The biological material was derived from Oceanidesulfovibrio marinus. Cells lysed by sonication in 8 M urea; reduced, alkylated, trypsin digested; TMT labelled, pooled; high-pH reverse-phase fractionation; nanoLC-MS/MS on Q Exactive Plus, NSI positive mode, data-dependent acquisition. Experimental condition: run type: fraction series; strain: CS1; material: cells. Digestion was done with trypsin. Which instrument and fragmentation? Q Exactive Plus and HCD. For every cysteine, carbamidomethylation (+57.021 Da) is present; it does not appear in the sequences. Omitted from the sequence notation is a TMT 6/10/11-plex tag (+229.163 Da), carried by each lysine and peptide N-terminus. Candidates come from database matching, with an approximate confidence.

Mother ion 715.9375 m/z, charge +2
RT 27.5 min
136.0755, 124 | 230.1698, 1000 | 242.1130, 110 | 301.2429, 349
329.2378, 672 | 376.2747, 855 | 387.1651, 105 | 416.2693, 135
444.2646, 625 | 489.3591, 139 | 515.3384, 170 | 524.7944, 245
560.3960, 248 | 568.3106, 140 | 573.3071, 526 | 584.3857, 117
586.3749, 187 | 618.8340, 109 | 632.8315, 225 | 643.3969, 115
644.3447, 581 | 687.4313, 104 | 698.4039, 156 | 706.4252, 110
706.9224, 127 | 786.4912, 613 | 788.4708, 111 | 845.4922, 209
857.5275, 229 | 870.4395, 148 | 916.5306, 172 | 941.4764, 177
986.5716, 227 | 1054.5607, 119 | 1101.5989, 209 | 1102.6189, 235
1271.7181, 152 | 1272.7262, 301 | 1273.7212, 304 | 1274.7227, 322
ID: VSVAGPVSEK
Probability correct: 99%
Close rivals: -
Modified residues: only the fixed ones | Monoisotopic mass: 1429.8546 Da
Peak assignments:
136.0755, 124 n/a | 230.1698, 1000 intact tag | 242.1130, 110 n/a | 301.2429, 349 a1
329.2378, 672 b1 | 376.2747, 855 y1 | 387.1651, 105 n/a | 416.2693, 135 b2
444.2646, 625 n/a | 489.3591, 139 n/a | 515.3384, 170 b3 | 524.7944, 245 n/a
560.3960, 248 n/a | 568.3106, 140 n/a | 573.3071, 526 n/a | 584.3857, 117 n/a
586.3749, 187 b4 | 618.8340, 109 n/a | 632.8315, 225 n/a | 643.3969, 115 b5
644.3447, 581 n/a | 687.4313, 104 n/a | 698.4039, 156 n/a | 706.4252, 110 n/a
706.9224, 127 precursor-H2O(2+) | 786.4912, 613 n/a | 788.4708, 111 y5 | 845.4922, 209 y6
857.5275, 229 n/a | 870.4395, 148 n/a | 916.5306, 172 y7 | 941.4764, 177 n/a
986.5716, 227 n/a | 1054.5607, 119 n/a | 1101.5989, 209 n/a | 1102.6189, 235 y9
1271.7181, 152 n/a | 1272.7262, 301 n/a | 1273.7212, 304 n/a | 1274.7227, 322 n/a